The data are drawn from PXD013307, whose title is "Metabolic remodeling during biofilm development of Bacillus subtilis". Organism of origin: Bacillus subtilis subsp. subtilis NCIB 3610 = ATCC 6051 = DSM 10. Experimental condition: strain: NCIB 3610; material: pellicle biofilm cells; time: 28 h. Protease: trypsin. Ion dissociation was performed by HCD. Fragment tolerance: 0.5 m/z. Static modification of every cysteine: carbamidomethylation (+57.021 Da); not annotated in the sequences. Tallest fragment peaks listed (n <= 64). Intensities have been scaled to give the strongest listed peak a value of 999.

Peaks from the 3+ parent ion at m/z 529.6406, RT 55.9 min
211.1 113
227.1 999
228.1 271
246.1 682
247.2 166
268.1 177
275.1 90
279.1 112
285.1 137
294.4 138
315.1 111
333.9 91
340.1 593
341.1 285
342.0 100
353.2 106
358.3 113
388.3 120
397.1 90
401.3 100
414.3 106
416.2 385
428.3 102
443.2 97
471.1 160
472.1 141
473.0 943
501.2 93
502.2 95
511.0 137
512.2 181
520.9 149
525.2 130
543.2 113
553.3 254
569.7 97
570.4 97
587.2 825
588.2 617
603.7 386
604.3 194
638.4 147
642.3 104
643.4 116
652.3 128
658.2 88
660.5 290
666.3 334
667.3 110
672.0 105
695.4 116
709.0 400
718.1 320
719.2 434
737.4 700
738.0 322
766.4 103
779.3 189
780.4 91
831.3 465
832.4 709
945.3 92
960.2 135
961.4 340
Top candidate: IGPLGEQLILHHFL
Reliability: almost certain, 99%
Close rivals: nothing close
Modifications: none | Formula: C76H119N19O18 | Calculated monoisotopic mass: 1585.8980 Da | Intensity explained: 30% | Bond coverage: 11 of 13 | Protein: Uncharacterized N-acetyltransferase YbbJ (ybbJ, Q45583) | Protein's organism: Bacillus subtilis | Measured neutral mass: 1585.900 Da | Residues whose order the peaks leave open: G5-E6, F13-L14
Labelled peaks:
211.1 113 n/a
227.1 999 n/a
228.1 271 n/a
246.1 682 n/a
247.2 166 n/a
268.1 177 b3+
275.1 90 n/a
279.1 112 y2+
285.1 137 n/a
294.4 138 n/a
315.1 111 n/a
333.9 91 n/a
340.1 593 n/a
341.1 285 n/a
342.0 100 n/a
353.2 106 a4+
358.3 113 n/a
388.3 120 n/a
397.1 90 n/a
401.3 100 n/a
414.3 106 n/a
416.2 385 y3+
428.3 102 n/a
443.2 97 n/a
471.1 160 n/a
472.1 141 n/a
473.0 943 y12+++
501.2 93 n/a
502.2 95 n/a
511.0 137 y8++
512.2 181 n/a
520.9 149 n/a
525.2 130 n/a
543.2 113 n/a
553.3 254 y4+
569.7 97 n/a
570.4 97 n/a
587.2 825 n/a
588.2 617 n/a
603.7 386 y10++
604.3 194 n/a
638.4 147 n/a
642.3 104 n/a
643.4 116 n/a
652.3 128 n/a
658.2 88 n/a
660.5 290 y11++
666.3 334 y5+
667.3 110 y5+ isotope
672.0 105 n/a
695.4 116 b7+
709.0 400 y12++
718.1 320 n/a
719.2 434 n/a
737.4 700 y13++
738.0 322 n/a
766.4 103 n/a
779.3 189 y6+
780.4 91 y6+ isotope
831.3 465 n/a
832.4 709 n/a
945.3 92 n/a
960.2 135 n/a
961.4 340 n/a